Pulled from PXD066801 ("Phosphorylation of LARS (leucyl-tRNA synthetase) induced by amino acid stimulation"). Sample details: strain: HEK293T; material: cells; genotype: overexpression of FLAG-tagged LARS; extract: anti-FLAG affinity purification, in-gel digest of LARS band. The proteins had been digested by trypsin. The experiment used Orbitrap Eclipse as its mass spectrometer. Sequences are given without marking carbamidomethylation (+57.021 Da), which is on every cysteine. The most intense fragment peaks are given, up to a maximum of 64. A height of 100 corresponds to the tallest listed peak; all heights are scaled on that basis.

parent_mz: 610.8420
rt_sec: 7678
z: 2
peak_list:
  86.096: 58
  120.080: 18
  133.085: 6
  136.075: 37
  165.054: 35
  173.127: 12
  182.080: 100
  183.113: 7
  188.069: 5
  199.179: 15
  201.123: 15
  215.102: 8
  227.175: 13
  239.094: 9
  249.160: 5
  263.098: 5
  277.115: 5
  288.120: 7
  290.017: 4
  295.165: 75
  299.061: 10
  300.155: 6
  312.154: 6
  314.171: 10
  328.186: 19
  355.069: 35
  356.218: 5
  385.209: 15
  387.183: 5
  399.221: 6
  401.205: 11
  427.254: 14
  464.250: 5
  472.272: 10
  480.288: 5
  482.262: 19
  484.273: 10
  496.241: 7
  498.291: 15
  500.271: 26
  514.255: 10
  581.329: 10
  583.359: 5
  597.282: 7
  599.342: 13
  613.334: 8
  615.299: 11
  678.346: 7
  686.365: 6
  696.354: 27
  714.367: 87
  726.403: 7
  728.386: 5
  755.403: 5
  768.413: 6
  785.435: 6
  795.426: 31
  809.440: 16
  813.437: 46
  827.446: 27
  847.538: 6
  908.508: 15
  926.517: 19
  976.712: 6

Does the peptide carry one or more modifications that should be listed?
No, there is none to report.

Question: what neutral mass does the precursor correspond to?
The m/z less the proton mass (1.00728), all multiplied by 2, is 1219.669 Da.

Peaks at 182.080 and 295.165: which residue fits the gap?
Spacing 113.085 -> leucine or isoleucine (L/I), residue mass 113.084.

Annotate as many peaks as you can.
182.080,y1
295.165,y2
201.123,b2
387.183,b4
500.271,b5
599.342,b6
714.367,b7
813.437,b8
926.517,b9
183.113,b2-H2O
312.154,b3-H2O
482.262,b5-H2O
581.329,b6-H2O
696.354,b7-H2O
795.426,b8-H2O
908.508,b9-H2O
173.127,a2
785.435,a8
199.179,int IL-CO
215.102,int VD
227.175,int IL
288.120,int TEG
300.155,int EGL
314.171,int VDV
328.186,int LVD
385.209,int GLVD
399.221,int EGLV
401.205,int TEGL
427.254,int LVDV
86.096,imm(L/I)
136.075,imm(Y)

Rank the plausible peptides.
VTEGLVDVILY, 99%

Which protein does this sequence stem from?
Heterogeneous nuclear ribonucleoprotein R (HNRNPR, O43390), residues 269 to 279.

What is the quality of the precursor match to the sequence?
The deviation from the calculated m/z of 610.8423 is -0.5 ppm.